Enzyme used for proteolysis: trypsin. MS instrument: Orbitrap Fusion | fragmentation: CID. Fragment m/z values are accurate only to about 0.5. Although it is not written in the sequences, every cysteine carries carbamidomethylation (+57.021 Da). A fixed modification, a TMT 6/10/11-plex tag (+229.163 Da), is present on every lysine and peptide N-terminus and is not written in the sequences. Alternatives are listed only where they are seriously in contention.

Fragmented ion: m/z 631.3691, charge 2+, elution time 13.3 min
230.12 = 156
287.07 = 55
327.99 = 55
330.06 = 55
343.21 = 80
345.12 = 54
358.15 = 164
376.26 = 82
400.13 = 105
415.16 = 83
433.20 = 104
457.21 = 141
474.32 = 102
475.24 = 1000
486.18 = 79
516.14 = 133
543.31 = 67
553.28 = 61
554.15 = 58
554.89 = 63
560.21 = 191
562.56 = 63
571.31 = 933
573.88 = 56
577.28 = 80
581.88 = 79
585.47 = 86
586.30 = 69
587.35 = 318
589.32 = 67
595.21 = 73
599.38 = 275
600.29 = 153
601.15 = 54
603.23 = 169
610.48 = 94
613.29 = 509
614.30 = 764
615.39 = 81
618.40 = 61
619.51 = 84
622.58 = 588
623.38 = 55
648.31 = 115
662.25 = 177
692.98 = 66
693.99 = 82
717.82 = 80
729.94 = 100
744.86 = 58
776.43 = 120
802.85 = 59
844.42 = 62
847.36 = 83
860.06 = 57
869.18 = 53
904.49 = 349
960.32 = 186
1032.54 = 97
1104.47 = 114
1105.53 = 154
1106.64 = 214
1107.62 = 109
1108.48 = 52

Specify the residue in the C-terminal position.
K, lysine.

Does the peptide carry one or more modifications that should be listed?
No, there is none to report.

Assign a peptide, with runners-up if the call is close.
QGAGATNGK (confident, 99%)

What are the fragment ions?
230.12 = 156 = unassigned
287.07 = 55 = unassigned
327.99 = 55 = unassigned
330.06 = 55 = unassigned
343.21 = 80 = unassigned
345.12 = 54 = unassigned
358.15 = 164 = b1
376.26 = 82 = y1
400.13 = 105 = unassigned
415.16 = 83 = b2
433.20 = 104 = y2
457.21 = 141 = unassigned
474.32 = 102 = unassigned
475.24 = 1000 = unassigned
486.18 = 79 = b3
516.14 = 133 = unassigned
543.31 = 67 = b4
553.28 = 61 = unassigned
554.15 = 58 = unassigned
554.89 = 63 = unassigned
560.21 = 191 = unassigned
562.56 = 63 = unassigned
571.31 = 933 = unassigned
573.88 = 56 = unassigned
577.28 = 80 = unassigned
581.88 = 79 = unassigned
585.47 = 86 = unassigned
586.30 = 69 = unassigned
587.35 = 318 = unassigned
589.32 = 67 = unassigned
595.21 = 73 = unassigned
599.38 = 275 = unassigned
600.29 = 153 = unassigned
601.15 = 54 = unassigned
603.23 = 169 = unassigned
610.48 = 94 = unassigned
613.29 = 509 = unassigned
614.30 = 764 = b5
615.39 = 81 = b5 isotope
618.40 = 61 = unassigned
619.51 = 84 = unassigned
622.58 = 588 = p-H2O²⁺
623.38 = 55 = unassigned
648.31 = 115 = y4
662.25 = 177 = unassigned
692.98 = 66 = unassigned
693.99 = 82 = unassigned
717.82 = 80 = unassigned
729.94 = 100 = unassigned
744.86 = 58 = unassigned
776.43 = 120 = y6
802.85 = 59 = unassigned
844.42 = 62 = unassigned
847.36 = 83 = y7
860.06 = 57 = unassigned
869.18 = 53 = unassigned
904.49 = 349 = y8
960.32 = 186 = unassigned
1032.54 = 97 = unassigned
1104.47 = 114 = unassigned
1105.53 = 154 = unassigned
1106.64 = 214 = unassigned
1107.62 = 109 = unassigned
1108.48 = 52 = unassigned

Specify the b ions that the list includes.
b1, b2, b3, b4 and b5.